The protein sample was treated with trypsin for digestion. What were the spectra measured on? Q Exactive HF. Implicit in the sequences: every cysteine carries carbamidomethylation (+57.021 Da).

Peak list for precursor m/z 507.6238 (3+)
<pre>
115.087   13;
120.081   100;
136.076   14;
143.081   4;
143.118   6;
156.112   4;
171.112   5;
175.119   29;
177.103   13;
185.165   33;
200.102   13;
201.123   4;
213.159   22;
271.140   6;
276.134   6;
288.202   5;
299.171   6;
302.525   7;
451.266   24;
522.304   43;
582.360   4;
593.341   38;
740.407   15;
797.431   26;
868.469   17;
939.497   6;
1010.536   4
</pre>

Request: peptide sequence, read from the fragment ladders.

The precursor has m/z 507.6238 and charge 3+, which gives a neutral mass of 1519.850 Da.

y series, C-terminal residue first, counted from water plus a proton (19.018):
y1 175.119: +156.101 = R
y2 288.202: +113.083 = L/I
y3 451.266: +163.064 = Y
y4 522.304: +71.038 = A
y5 593.341: +71.037 = A
y6 740.407: +147.066 = F
y7 797.431: +57.024 = G
y8 868.469: +71.038 = A
y9 939.497: +71.028 = A
y10 1010.536: +71.039 = A
From: last y ion; to: whole peptide (MH+); difference: 510.32 = a gap of unknown composition

b-ion series, N-terminus onward, starting at 1.007 (a proton):
b2 213.159: +212.152 = possibly L/I + V
b(n) 582.360: +369.201 = a gap of unknown composition

Across the two ladders, b 213.159 to the complement of y 1010.536: 298.17 = a gap of unknown composition

Sequence with mass gaps: [gap 212.152][gap 298.17]AAAGFAAYLR. Any L could be I.

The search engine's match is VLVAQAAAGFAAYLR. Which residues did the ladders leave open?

212.152 = VL (calculated 212.152)
298.17 = VAQ (calculated 298.164)
Whole peptide: calculated 1519.851 Da, measured 1519.850.

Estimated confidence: 0.99
Matched peaks: internal AA-CO 115.087, F immonium 120.081, Y immonium 136.076, internal AA 143.081, internal VA-CO 143.118, internal VA 171.112, y1 175.119, a2 185.165, internal AQ 200.102, b2 213.159, internal AQA 271.140, internal AGF 276.134, y2 288.202, internal VAQ 299.171, y3 451.266, y4 522.304, b6 582.360, y5 593.341, y6 740.407, y7 797.431, y8 868.469, y9 939.497, y10 1010.536